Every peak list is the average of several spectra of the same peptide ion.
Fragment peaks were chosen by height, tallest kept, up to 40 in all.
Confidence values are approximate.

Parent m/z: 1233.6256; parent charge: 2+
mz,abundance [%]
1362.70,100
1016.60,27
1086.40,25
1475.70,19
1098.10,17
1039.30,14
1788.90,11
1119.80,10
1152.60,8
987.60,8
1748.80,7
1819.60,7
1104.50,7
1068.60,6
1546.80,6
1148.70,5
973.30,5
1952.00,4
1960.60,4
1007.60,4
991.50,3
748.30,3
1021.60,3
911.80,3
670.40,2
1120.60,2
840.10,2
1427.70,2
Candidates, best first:
#1 AVTYPDASDALPLIQYLEFDPK (confidence 99%)
Elemental formula: C115H172N24O36
Matched intensity: 81%
From protein: Structural maintenance of chromosomes protein 3 (psm3, O42649)
Position in protein: 588-609
Taxon: Schizosaccharomyces pombe
Order not fixed by the main ion series: A1-V2, P5-A7, S8-D9, P12-L13, Q15-Y16, L17-K22
Ions assigned: y11 = 1362.70, y18++ = 1016.60, b11-H2O = 1086.40, y12 = 1475.70, y19++ = 1098.10, y8 = 1039.30, y9 = 1152.60, y15 = 1748.80, b11 = 1104.50, y13 = 1546.80, y20++ = 1148.70, b10-H2O = 973.30, y18-H2O++ = 1007.60, b10 = 991.50, y6 = 748.30, y8-H2O = 1021.60, b14 = 1427.70

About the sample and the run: The sample was sourced from Schizosaccharomyces pombe. Fragmentation by CID. MS2 resolution: low (0.5 m/z tolerance).